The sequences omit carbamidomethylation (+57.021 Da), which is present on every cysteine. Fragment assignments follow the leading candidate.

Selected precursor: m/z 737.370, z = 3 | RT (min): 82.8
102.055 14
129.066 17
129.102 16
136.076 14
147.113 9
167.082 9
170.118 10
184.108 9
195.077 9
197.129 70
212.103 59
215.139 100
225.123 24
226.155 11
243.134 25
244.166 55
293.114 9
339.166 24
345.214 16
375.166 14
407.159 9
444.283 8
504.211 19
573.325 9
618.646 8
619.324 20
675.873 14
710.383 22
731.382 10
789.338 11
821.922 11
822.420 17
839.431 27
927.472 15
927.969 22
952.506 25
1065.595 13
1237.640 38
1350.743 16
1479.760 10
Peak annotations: {"147.113": "y1+", "244.166": "y2+", "345.214": "y3+", "444.283": "y4+", "573.325": "y5+", "710.383": "y6+", "839.431": "y7+", "952.506": "y8+", "1065.595": "y9+", "1237.640": "y11+", "619.324": "y11++", "1350.743": "y12+", "675.873": "y12++", "1479.760": "y13+", "821.922": "y14++", "927.472": "y16++", "618.646": "y16+++", "243.134": "b2+", "129.102": "y1-H2O+", "226.155": "y2-H2O+", "731.382": "y13-H2O++", "225.123": "b2-H2O+", "339.166": "b3-H2O+", "102.055": "a1+", "215.139": "a2+", "184.108": "internal-NP-CO", "212.103": "internal-NP", "293.114": "internal-YE", "375.166": "internal-PNY", "407.159": "internal-NYE", "504.211": "internal-PNYE", "136.076": "Y immonium", "822.420": "y14++ 13C", "927.969": "y16++ 13C"}
Top hit: EINPNYELGDIIEHEVTPK
Confidence: 0.99
PTMs: none; Calculated mass: 2209.0903 Da; Matched intensity: 85%; Cleavages seen: 15 of 18; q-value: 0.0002; Protein: Transcription termination/antitermination protein NusA (nusA, Q18BH2); Protein positions: 84-102; Measured neutral mass: 2209.088 Da; Stretches of unproven order: E1-I2, P4-N5, G9-D10

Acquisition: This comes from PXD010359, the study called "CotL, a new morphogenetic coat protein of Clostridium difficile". Species sampled: Clostridioides difficile 630. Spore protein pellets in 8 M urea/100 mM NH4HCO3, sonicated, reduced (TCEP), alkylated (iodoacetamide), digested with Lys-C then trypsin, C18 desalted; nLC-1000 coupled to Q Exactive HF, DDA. Conditions of this sample: strain: 630; material: spores; extract: total spore proteins, urea 8 M. Proteolysis: trypsin. The fragmentation method was HCD, and the measurements were made on Q Exactive HF.